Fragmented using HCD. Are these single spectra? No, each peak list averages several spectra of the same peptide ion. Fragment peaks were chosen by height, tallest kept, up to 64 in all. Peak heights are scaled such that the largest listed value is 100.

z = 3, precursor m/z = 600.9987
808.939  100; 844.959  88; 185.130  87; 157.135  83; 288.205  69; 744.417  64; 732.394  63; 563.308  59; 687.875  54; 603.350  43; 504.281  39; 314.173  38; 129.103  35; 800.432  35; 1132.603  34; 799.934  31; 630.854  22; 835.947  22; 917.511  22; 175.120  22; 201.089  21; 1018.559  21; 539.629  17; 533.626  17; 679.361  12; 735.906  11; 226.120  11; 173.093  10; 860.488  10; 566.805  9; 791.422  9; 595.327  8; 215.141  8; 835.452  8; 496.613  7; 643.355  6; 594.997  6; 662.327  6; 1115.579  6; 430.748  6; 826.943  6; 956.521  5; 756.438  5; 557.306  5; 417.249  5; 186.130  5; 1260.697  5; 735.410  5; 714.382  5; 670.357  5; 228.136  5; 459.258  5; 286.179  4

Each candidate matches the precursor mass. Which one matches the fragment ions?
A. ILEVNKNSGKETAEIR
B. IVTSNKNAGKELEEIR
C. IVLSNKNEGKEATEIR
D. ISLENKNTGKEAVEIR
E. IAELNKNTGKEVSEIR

Which one? E, IAELNKNTGKEVSEIR.

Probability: 99%
Fragment assignments:
ion	m/z
a2	157.135
AE-CO internal	173.093
y1	175.120
b2	185.130
b2 M+1	186.130
AE internal	201.089
LN internal	228.136
a3	286.179
y2	288.205
b3	314.173
y3	417.249
y7^2+	430.748
y8^2+	459.258
y13^3+	496.613
y4	504.281
y14^3+	539.629
y15^3+	563.308
y10^2+	566.805
prec-H2O^3+	594.997
prec-NH3^3+	595.327
y5	603.350
y11^2+	630.854
y12-NH3^2+	679.361
y12^2+	687.875
y6-H2O	714.382
y6	732.394
y13-H2O^2+	735.410
y13-NH3^2+	735.906
y13^2+	744.417
y14-H2O^2+	799.934
y14-NH3^2+	800.432
y14^2+	808.939
y15-H2O^2+	835.452
y15-NH3^2+	835.947
y7	860.488
y8	917.511
y9	1018.559
y10-NH3	1115.579
y10	1132.603
y11	1260.697